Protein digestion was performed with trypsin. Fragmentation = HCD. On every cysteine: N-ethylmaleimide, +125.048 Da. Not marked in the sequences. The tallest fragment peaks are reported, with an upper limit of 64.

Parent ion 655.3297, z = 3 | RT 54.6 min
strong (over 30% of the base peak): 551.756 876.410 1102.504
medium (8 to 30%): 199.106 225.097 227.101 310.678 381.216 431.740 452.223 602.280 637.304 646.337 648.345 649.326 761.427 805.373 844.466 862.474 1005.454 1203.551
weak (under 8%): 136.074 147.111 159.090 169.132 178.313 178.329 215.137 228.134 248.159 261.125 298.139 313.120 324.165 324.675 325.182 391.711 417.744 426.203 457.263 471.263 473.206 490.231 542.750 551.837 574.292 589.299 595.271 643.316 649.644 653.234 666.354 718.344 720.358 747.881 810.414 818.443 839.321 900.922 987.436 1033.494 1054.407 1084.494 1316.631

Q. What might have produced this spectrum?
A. {"SHVQPVLTPEASECITK": "99%"}

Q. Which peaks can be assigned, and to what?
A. y9(2+) (551.756); y9 (1102.504); y7 (876.410); b8 (862.474); parent-H2O(3+) (649.326); b4 (452.223); b7 (761.427); b6 (648.345); y6 (805.373); y8 (1005.454); b8-H2O (844.466); internal-PE (227.101); b8(2+) (431.740); y10(2+) (602.280); b2 (225.097); y10 (1203.551); b7(2+) (381.216); internal-TP (199.106); b3 (324.165); b6(2+) (324.675); y4 (589.299); internal-PEA (298.139); y11 (1316.631); y2 (248.159); y9-H2O(2+) (542.750); y13-H2O(2+) (747.881); y5 (718.344); b16-NH3(2+) (900.922); y1 (147.111); y9-H2O (1084.494); b9-H2O(2+) (471.263); internal-LT (215.137); y8-H2O (987.436); internal-VQ (228.134)